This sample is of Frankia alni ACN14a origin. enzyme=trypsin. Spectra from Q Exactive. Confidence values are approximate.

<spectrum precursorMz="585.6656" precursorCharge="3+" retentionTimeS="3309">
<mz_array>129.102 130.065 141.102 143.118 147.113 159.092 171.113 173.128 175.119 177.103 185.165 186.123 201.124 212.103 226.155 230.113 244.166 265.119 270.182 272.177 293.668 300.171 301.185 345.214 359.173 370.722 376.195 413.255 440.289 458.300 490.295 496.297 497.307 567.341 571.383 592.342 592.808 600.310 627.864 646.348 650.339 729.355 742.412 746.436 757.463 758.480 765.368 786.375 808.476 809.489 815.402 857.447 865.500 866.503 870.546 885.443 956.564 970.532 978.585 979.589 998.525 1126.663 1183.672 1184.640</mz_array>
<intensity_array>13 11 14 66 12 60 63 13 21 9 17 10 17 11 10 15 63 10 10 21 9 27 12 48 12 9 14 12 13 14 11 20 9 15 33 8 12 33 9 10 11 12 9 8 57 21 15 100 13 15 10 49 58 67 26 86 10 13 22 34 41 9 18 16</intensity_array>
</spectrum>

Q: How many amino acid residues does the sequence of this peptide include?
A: Residue count: 15.

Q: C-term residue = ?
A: K (lysine).

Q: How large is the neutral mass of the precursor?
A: Applying (m/z − 1.00728) × 3 yields 1753.975 Da.

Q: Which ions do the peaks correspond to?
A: y1 at 147.113; y2 at 244.166; y3 at 345.214; y4 at 458.300; y5 at 571.383; y6 at 757.463; y7 at 870.546; b5 at 600.310; b6 at 729.355; b7 at 786.375; b8 at 885.443; b9 at 998.525; b10²⁺ at 592.808; y1-H2O at 129.102; y2-H2O at 226.155; y4-H2O at 440.289; y6-NH3²⁺ at 370.722; a8 at 857.447; a9 at 970.532; int. LS-CO at 173.128; int. LS at 201.124; int. GVI at 270.182; int. IW-CO at 272.177; int. IW at 300.171; int. IWL at 413.255; immonium W at 159.092

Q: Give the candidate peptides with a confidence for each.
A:
- RQLSDEGVIWLLTPK - very strong, 99%

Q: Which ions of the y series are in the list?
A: y1, y2, y3, y4, y5, y6 and y7.

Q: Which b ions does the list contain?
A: b5, b6, b7, b8, b9 and b10.

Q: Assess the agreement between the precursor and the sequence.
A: The theoretical value, m/z 585.6648, yields a relative error of +1.3 ppm.